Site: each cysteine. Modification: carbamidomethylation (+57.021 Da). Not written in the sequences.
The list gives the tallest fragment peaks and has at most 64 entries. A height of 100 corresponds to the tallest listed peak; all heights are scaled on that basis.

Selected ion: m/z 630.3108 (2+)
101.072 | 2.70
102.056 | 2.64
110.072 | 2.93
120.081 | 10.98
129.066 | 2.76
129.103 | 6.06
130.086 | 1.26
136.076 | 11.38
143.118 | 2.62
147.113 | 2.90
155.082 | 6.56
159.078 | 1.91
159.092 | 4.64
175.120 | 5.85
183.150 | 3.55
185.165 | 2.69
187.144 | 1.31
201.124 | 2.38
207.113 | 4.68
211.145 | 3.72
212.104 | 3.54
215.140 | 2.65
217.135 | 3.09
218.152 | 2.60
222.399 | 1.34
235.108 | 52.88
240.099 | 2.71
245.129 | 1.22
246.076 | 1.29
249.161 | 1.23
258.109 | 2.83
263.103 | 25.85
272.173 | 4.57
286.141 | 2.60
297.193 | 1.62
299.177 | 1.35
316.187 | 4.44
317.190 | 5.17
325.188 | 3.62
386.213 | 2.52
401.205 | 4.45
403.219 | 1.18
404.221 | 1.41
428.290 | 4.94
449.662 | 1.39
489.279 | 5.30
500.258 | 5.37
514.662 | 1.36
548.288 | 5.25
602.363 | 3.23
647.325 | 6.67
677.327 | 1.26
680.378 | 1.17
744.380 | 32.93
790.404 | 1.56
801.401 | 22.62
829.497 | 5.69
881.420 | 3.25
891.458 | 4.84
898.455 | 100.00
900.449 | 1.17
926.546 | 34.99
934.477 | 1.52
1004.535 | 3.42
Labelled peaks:
120.081 Imm-F
155.082 int PG
175.120 y1
212.104 int NP
217.135 int PF-CO
235.108 a2
245.129 int PF
263.103 b2
272.173 y2
386.213 y3
401.205 y7++
500.258 y4
647.325 y5
744.380 y6
801.401 y7
881.420 y8-NH3
898.455 y8
Suggested sequence: DFVPGPFNNPR - 0.99
Elemental formula: C58H82N16O16
Precursor error: -1.9 ppm
Matched intensity: 63%
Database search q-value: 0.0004
Precursor neutral mass: 1258.607 Da
Order not shown by the fragments: D1-F2

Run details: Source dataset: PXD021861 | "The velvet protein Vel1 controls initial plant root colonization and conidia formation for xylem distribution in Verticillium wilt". Sample from Verticillium dahliae JR2. Conditions of this sample: strain: JR2; material: mycelium; medium: potato dextrose medium; time: 72 h growth; extract: GFP-Trap affinity pull-down. Protein cleavage by trypsin. The instrument used was Q Exactive HF. Charge deconvolution was applied to those fragments whose charge was readable.